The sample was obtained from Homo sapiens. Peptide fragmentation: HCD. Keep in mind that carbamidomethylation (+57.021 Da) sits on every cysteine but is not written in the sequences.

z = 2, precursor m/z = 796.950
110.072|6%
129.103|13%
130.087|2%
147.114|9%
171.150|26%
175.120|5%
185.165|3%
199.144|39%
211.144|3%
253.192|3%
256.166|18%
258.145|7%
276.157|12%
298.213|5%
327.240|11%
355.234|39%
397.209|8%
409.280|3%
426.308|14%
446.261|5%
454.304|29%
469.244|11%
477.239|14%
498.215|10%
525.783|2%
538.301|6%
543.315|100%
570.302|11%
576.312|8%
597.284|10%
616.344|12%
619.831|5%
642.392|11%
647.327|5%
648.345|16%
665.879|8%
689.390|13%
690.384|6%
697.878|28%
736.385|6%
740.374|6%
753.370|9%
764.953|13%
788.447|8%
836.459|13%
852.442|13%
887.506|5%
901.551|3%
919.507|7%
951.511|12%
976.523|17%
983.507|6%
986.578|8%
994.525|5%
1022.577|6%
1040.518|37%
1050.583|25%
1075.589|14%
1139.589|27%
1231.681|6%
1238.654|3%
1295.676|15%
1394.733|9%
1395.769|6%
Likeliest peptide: VVVGVVGM(+15.99)GHVPGIEK, probability 0.99
PTMs: oxidation on M8; Calculated mass: 1591.8756 Da; Bonds covered: 12 of 15; Protein: TraB domain-containing protein (TRABD, Q9H4I3); Neutral mass: 1591.885 Da; Order not fixed by the main ion series: G9-H10, G13-I14
Explained peaks: 110.072 -> imm. H | 129.103 -> y1-H2O | 130.087 -> y1-NH3 | 147.114 -> y1 | 171.150 -> a2 | 199.144 -> b2 | 256.166 -> internal VVG | 258.145 -> y2-H2O | 276.157 -> y2 | 298.213 -> b3 | 327.240 -> a4 | 355.234 -> b4 | 397.209 -> internal PGIE | 426.308 -> a5 | 446.261 -> y4 | 454.304 -> b5 | 525.783 -> b11^2 | 538.301 -> y11-CH4SO^2 | 543.315 -> y5 | 570.302 -> y11^2 | 616.344 -> y13-CH4SO^2 | 619.831 -> y12^2 | 642.392 -> y6 | 648.345 -> y13^2 | 665.879 -> y14-CH4SO^2 | 697.878 -> y14^2 | 788.447 -> parent-NH3^2 | 836.459 -> y8 | 887.506 -> b10-CH4SO | 919.507 -> y9-CH4SO | 951.511 -> b10 | 976.523 -> y10-CH4SO | 983.507 -> y9 | 986.578 -> b11-CH4SO | 1022.577 -> a11 | 1040.518 -> y10 | 1050.583 -> b11 | 1075.589 -> y11-CH4SO | 1139.589 -> y11 | 1231.681 -> y13-CH4SO | 1238.654 -> y12 | 1295.676 -> y13 | 1394.733 -> y14